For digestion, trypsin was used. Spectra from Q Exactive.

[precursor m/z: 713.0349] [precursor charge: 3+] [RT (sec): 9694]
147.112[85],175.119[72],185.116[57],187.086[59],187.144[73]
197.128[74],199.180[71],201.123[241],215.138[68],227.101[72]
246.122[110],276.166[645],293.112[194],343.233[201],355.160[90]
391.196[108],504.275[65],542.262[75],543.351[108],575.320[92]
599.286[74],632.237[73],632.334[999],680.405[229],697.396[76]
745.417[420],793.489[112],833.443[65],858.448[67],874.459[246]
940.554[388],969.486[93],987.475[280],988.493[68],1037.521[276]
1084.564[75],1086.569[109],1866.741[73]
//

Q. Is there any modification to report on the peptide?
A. Yes, the following: oxidation on M5.

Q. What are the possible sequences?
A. EAIVM(ox)GLQELYELGALDTR
Estimated probability: 0.99

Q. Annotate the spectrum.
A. {"175.119": "y1", "276.166": "y2", "391.196": "y3", "504.275": "y4", "632.334": "y6", "745.417": "y7", "874.459": "y8", "1037.521": "y9", "987.475": "b9", "542.262": "b5-H2O", "599.286": "b6-H2O", "293.112": "int YE"}

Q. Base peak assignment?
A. At m/z 632.334 the ion is y6, which denotes the last 6 residues (GALDTR), charge 1+.

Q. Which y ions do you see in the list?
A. y1, y2, y3, y4, y6, y7, y8 and y9.